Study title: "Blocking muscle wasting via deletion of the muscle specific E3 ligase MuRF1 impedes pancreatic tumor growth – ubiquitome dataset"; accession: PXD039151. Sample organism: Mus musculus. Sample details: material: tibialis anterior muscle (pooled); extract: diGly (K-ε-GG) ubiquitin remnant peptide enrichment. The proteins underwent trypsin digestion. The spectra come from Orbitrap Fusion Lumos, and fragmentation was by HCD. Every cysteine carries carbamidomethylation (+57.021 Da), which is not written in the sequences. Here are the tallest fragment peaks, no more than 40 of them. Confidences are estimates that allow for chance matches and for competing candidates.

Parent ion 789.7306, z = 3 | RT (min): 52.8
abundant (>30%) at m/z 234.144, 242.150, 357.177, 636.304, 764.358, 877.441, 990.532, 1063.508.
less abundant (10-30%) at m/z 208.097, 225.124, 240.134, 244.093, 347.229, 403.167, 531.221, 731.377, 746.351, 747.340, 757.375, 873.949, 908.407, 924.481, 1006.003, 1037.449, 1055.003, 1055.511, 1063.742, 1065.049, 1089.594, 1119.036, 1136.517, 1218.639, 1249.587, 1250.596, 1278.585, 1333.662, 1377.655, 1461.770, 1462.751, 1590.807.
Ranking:
#1 LQDYTGVEKDEVILQCEISK: high
Chemical formula: C102H167N25O37S | Explained intensity: 87% | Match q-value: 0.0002 | Residues whose order the peaks leave open: L1-Q2, G6-V7, C16-E17, S19-K20
Assigned peaks: 225.124 b2-NH3; 234.144 y2; 242.150 b2; 244.093 internal QD; 347.229 y3; 357.177 b3; 403.167 internal CEI; 531.221 internal LQCE; 636.304 y5; 731.377 y12^2; 746.351 y6-H2O; 747.340 y6-NH3; 764.358 y6; 873.949 y15^2; 877.441 y7; 924.481 y16^2; 990.532 y8; 1006.003 y17^2; 1055.003 y18-NH3^2; 1055.511 y18-NH3^2+i; 1063.508 y18^2; 1089.594 y9; 1119.036 y19-NH3^2; 1218.639 y10; 1250.596 a11; 1278.585 b11; 1333.662 y11; 1377.655 b12; 1461.770 y12; 1590.807 y13